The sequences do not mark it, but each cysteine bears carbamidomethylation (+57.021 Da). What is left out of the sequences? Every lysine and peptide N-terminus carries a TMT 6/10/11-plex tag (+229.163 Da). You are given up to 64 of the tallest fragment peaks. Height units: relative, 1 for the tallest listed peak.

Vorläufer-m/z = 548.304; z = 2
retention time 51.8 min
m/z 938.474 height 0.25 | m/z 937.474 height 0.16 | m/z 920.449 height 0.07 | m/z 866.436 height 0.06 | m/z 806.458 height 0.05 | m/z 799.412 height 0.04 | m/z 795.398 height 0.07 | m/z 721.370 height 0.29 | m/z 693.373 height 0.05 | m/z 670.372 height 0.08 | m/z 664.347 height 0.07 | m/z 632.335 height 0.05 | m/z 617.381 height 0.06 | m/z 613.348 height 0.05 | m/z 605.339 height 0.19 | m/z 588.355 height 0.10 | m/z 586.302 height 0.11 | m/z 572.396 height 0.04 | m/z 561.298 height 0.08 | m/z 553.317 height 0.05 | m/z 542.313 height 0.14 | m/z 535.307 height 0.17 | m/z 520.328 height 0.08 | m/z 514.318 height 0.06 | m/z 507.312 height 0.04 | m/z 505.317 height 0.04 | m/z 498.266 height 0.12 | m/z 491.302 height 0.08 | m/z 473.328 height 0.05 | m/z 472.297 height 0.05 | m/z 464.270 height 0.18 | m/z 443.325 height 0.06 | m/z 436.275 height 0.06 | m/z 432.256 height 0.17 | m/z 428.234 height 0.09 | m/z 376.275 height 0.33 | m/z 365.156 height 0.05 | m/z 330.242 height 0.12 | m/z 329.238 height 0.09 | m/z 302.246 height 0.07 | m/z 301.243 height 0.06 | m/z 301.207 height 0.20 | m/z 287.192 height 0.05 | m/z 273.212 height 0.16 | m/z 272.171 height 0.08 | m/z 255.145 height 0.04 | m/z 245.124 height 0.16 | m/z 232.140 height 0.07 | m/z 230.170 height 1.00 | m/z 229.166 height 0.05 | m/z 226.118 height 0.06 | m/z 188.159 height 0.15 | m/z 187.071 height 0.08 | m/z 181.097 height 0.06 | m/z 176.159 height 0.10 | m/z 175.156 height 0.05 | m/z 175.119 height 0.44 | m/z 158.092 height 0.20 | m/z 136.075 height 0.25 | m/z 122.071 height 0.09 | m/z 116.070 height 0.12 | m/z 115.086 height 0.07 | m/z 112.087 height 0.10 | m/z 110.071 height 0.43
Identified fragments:
  175.119 y1 +R
  432.256 y4 +GIS
  561.298 y5 +Q[+0.9840]
  632.335 y6 +A
  795.398 y7 +Y
  301.207 b1 +A
  464.270 b2 +Y
  535.307 b3 +A
  664.347 b4 +Q[+0.9840]
  721.370 b5 +G
  158.092 y1-NH3
  245.124 y2-NH3
  273.212 a1
  436.275 a2
  507.312 a3
  693.373 a5
  112.087 imm R-NH3
  136.075 imm Y
  230.170 tag ion
Possible identities:
1) AYAQ[+0.9840]GISR [secure, 99%]
Molecular formula: C45[13C]4H79N12[15N]O15; Protein match: Citrate synthase, mitochondrial (CS, O75390); Taxon: Homo sapiens; Precursor neutral mass: 1094.593 Da

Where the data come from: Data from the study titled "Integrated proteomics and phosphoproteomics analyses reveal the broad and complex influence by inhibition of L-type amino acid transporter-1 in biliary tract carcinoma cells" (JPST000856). Source organism: Homo sapiens. The sample: strain: KKU-213; material: biliary tract cancer cells; extract: whole proteome. The protease here was trypsin. Data were collected on Q Exactive.